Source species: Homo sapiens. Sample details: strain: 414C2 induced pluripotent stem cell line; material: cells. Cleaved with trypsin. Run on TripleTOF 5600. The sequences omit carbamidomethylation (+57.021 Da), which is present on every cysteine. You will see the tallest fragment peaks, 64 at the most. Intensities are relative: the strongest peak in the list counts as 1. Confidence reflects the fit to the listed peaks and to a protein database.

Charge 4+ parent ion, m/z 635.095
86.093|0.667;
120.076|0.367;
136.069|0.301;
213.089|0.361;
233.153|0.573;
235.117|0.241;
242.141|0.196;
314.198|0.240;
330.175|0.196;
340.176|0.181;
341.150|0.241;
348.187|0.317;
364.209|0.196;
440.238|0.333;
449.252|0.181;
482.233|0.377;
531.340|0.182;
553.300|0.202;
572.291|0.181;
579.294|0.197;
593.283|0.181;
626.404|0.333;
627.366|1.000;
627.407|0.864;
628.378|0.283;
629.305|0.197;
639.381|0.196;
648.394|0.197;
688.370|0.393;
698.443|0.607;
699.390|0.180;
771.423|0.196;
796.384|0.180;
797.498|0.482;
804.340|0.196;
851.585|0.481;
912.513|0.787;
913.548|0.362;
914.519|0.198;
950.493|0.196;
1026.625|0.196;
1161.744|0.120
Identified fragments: 314.198 -> y5++, 797.498 -> y7 +VA, 912.513 -> y8 +D, 348.187 -> b3 +LFS, 771.423 -> b6 +FLY, 330.175 -> b3-H2O
Leading candidate: LFSFLYQSSPDQVIDVAPELLR
ID confidence: 0.60
Could also be: other, 0.40
Observed mass: 2536.351 Da